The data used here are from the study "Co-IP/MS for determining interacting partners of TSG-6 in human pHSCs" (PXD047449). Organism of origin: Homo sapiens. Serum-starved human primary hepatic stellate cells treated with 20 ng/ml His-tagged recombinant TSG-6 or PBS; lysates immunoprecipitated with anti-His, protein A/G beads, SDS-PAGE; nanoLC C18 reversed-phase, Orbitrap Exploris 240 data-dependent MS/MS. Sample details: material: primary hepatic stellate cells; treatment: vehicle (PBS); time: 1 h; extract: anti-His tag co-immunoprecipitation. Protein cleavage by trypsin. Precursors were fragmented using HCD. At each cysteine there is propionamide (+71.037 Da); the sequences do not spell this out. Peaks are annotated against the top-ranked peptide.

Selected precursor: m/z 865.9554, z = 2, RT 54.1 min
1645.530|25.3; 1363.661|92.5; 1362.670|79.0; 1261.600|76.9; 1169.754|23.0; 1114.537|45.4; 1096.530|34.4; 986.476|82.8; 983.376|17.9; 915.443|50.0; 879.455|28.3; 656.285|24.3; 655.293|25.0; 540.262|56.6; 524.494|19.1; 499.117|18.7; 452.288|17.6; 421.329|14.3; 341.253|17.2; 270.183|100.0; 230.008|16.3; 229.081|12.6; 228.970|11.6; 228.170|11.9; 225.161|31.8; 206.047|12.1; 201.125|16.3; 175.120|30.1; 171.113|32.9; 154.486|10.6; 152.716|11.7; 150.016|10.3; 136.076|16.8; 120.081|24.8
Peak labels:
immonium F: 120.081
b2: 171.113
y1: 175.120
int(VT): 201.125
b3: 270.183
b5-H2O: 452.288
y4: 540.262
y5: 655.293
y7: 915.443
y8: 986.476
y9-H2O: 1096.530
y9: 1114.537
y10: 1261.600
y11: 1362.670
Candidate: LGVVTFQAFIDFMSR
Estimated probability: 99%
Runners-up: none in contention
Modifications: none
Chemical formula: C81H123N19O21S
Theoretical neutral mass: 1729.8862 Da
Precursor error: +5.8 ppm
Explained intensity: 61%
Backbone bonds with an ion: 10 of 14
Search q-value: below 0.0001
Source protein: Alpha-actinin-1 (ACTN1, P12814)
Species: Homo sapiens
Residues the ladder does not order: L1-G2, F9-I10, F12-S14